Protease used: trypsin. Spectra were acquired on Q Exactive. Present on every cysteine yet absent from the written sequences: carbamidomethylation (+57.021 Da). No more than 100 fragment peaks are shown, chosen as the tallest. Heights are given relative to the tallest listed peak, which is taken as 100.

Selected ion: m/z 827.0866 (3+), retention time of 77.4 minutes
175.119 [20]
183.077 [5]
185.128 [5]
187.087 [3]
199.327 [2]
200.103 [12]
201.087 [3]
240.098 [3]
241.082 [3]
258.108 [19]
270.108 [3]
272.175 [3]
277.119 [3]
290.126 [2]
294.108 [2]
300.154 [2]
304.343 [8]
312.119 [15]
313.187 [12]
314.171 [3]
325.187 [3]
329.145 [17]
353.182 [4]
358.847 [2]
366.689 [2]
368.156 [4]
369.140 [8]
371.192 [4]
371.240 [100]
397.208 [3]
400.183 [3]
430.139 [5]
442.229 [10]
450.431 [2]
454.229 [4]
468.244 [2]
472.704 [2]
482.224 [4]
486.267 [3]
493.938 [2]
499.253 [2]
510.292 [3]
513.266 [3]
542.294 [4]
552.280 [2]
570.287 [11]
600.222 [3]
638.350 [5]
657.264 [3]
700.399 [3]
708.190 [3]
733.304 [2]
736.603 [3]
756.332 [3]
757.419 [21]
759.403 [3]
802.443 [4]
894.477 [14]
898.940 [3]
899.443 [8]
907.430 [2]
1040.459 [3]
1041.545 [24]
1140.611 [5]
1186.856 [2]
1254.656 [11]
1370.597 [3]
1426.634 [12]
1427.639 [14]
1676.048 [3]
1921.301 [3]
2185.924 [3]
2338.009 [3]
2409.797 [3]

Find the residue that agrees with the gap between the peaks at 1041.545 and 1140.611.
Between the peaks lies a gap of 99.066, matching valine (V), for which the residue mass is 99.068.

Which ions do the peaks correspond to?
m/z 175.119: y1
m/z 371.240: y3
m/z 486.267: y4
m/z 700.399: y6
m/z 757.419: y7
m/z 894.477: y8
m/z 1041.545: y9
m/z 1140.611: y10
m/z 1254.656: y11
m/z 898.940: y16²⁺
m/z 185.128: b2
m/z 313.187: b3
m/z 442.229: b4
m/z 513.266: b5
m/z 570.287: b6
m/z 552.280: b6-H2O
m/z 542.294: a6
m/z 183.077: internal EA-H2O
m/z 200.103: internal AQ
m/z 201.087: internal EA
m/z 240.098: internal QE-H2O
m/z 258.108: internal QE
m/z 270.108: internal PDG
m/z 329.145: internal AQE
m/z 371.192: internal EAGI
m/z 400.183: internal AQEA
m/z 430.139: internal PDGC
m/z 657.264: internal PDGCIN

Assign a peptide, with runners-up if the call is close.
LAQEAGIPDGCINVFHGTIDPVR (confidence 99%)

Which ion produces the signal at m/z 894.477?
The peak at m/z 894.477 is the ion y8, which here means the last 8 residues (HGTIDPVR), charge 1+.

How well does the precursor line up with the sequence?
Since the calculated m/z is 827.0848, the error works out to +2.2 ppm.

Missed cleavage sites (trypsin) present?
No missed cleavages.

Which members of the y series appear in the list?
y1, y3, y4, y6, y7, y8, y9, y10, y11 and y16.